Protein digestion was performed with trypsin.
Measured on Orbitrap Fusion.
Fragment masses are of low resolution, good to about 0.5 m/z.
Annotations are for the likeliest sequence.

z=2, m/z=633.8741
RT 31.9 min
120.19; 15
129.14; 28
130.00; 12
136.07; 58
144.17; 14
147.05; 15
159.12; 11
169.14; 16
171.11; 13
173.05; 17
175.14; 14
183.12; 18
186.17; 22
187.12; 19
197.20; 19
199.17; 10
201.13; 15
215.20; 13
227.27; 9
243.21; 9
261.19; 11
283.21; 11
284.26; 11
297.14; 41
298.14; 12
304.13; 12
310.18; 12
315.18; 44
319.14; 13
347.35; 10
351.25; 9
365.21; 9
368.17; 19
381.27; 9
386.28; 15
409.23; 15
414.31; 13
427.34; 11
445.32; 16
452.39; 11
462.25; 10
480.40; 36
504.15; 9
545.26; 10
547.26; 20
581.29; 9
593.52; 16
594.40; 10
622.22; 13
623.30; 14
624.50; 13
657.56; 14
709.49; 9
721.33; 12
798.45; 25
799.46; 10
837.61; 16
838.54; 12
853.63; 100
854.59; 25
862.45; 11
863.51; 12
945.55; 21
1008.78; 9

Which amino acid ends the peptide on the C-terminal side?
The residue is lysine (K).

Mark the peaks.
ion	m/z
y1-H2O	129.14
y1	147.05
a2	173.05
b2-H2O	183.12
b2	201.13
y2-H2O	243.21
y2	261.19
b3-H2O	297.14
b3	315.18
a4	386.28
b4	414.31
y4-H2O or y8(2+)	427.34
y4	445.32
y6	657.56
y8	853.63
y8 13C	854.59

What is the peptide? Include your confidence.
{"EANVPVIVAINK": "very strong, 99%"}